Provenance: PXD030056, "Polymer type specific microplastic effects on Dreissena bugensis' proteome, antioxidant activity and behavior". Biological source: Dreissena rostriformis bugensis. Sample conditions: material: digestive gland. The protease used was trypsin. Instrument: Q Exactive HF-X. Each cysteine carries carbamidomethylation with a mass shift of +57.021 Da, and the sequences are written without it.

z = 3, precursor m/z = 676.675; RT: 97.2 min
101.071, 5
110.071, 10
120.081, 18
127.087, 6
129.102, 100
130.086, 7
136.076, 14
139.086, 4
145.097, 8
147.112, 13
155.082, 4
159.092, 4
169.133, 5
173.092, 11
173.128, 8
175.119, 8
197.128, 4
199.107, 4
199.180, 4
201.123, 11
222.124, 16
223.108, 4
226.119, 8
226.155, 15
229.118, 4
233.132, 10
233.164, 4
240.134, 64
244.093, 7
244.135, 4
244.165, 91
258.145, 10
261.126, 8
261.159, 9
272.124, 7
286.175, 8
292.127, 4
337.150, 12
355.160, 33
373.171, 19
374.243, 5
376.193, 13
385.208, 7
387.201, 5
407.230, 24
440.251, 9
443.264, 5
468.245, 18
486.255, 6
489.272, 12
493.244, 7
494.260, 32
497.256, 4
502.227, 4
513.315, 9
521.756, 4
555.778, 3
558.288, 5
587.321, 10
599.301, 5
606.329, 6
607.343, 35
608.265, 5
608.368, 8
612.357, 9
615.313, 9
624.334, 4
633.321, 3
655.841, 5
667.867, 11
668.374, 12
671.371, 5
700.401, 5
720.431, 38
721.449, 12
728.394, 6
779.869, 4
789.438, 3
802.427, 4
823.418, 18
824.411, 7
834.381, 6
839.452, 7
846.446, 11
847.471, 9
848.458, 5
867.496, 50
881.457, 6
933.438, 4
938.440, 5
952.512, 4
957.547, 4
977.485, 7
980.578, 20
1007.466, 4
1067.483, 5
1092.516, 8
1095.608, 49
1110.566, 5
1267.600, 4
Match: TALLASGFSLEDPTQHANR (85%); another sequence or form (15%)
Mods: none
Explained intensity: 10%
Backbone bonds with an ion: 10 of 18
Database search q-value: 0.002
Source protein: Histidine kinase/HSP90-like ATPase domain-containing protein (DPMN_094843, A0A9D4L5F0)
Order not fixed by the main ion series: T1-A2, L4-A5, S6-F8, P13-Q15, H16-N18
Peak annotations: {"175.119": "y1", "497.256": "y4", "823.418": "y7", "938.440": "y8", "1067.483": "y9", "1267.600": "y11", "779.869": "y14^2", "173.092": "b2", "286.175": "b3", "848.458": "b9", "155.082": "b2-H2O", "145.097": "a2", "101.071": "imm. Q", "110.071": "imm. H", "120.081": "imm. F"}